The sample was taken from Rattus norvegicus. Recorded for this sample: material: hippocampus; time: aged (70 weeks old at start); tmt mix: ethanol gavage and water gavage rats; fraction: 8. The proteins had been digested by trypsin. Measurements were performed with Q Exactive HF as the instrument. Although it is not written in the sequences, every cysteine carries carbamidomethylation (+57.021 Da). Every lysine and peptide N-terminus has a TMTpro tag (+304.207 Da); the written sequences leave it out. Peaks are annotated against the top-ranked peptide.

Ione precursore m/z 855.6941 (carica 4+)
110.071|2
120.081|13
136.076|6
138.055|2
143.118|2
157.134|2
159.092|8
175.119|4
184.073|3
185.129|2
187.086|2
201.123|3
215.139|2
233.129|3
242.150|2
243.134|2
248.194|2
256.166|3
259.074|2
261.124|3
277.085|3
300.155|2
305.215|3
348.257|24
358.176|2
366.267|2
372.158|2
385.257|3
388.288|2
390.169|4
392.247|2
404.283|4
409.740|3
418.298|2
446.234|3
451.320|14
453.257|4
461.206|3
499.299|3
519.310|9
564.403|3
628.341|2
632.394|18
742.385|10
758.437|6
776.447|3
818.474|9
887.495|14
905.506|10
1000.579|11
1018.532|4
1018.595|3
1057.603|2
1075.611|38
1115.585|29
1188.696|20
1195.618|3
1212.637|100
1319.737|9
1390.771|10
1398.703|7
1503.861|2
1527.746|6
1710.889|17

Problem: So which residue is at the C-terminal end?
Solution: Arginine, i.e. R.

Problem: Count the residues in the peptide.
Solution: A total of 27 residues.

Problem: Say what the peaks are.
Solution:
175.119 y1
385.257 y3
499.299 y4
628.341 y5
742.385 y6
1018.532 y8
1115.585 y9
1212.637 y10
1398.703 y12
1527.746 y13
404.283 b1
519.310 b2
632.394 b3
818.474 b4
905.506 b5
1018.595 b6
1075.611 b7
1188.696 b8
1319.737 b9
1390.771 b10
1503.861 b11
1195.618 y10-NH3
887.495 b5-H2O
1000.579 b6-H2O
1057.603 b7-H2O
157.134 AI-CO internal
185.129 AI internal
201.123 SL internal
215.139 IE-CO internal
233.129 PY-CO internal
243.134 IE internal
259.074 EM[+15.9949]-H2O internal
261.124 PY internal
277.085 EM[+15.9949] internal
300.155 IEG internal
358.176 PPY internal
372.158 IEM[+15.9949]-H2O internal
390.169 IEM[+15.9949] internal
461.206 AIEM[+15.9949] internal
136.076 Y immonium
159.092 W immonium
305.215 tag ion

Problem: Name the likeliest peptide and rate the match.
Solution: VDIWSLGIMAIEM[+15.9949]IEGEPPYLNENPLR
Confidence in the match: very strong

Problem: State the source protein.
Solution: Serine/threonine-protein kinase PAK 1 (Pak1, P35465), residues 444 to 470.

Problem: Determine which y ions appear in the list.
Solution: y1, y3, y4, y5, y6, y8, y9, y10, y12 and y13.